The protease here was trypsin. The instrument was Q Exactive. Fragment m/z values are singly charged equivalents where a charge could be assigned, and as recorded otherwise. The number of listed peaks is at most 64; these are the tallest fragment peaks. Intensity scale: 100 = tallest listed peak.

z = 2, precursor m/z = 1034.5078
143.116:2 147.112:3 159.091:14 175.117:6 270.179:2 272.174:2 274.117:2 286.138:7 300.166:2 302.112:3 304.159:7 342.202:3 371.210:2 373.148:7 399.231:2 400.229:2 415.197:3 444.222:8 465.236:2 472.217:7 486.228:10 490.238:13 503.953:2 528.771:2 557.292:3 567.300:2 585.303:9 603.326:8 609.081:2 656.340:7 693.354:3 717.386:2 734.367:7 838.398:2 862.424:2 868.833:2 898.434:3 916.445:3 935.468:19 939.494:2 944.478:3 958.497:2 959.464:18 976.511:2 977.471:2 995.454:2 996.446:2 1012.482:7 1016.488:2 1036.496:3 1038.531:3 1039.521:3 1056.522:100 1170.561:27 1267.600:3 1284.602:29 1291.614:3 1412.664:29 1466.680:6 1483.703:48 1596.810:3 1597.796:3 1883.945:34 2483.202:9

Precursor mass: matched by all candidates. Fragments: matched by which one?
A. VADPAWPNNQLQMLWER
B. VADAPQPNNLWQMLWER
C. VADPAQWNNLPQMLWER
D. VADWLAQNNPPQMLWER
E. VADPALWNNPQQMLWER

VADWLAQNNPPQMLWER, listed as D.

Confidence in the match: very high
Interpreted peaks:
143.116 → a2
159.091 → imm. W
175.117 → y1
272.174 → WL-CO internal
274.117 → DW-CO internal
286.138 → b3
300.166 → WL internal
302.112 → DW internal
304.159 → y2
373.148 → ADW internal
415.197 → DWL internal
444.222 → a4
472.217 → b4
490.238 → y3
528.771 → y8++
567.300 → b5-H2O
585.303 → b5
603.326 → y4
656.340 → b6
734.367 → y5
862.424 → y6
898.434 → b8
959.464 → y7
995.454 → b9-NH3
1012.482 → b9
1038.531 → y8-H2O
1039.521 → y8-NH3
1056.522 → y8
1170.561 → y9
1267.600 → y10-NH3
1284.602 → y10
1412.664 → y11
1466.680 → y12-NH3
1483.703 → y12
1596.810 → y13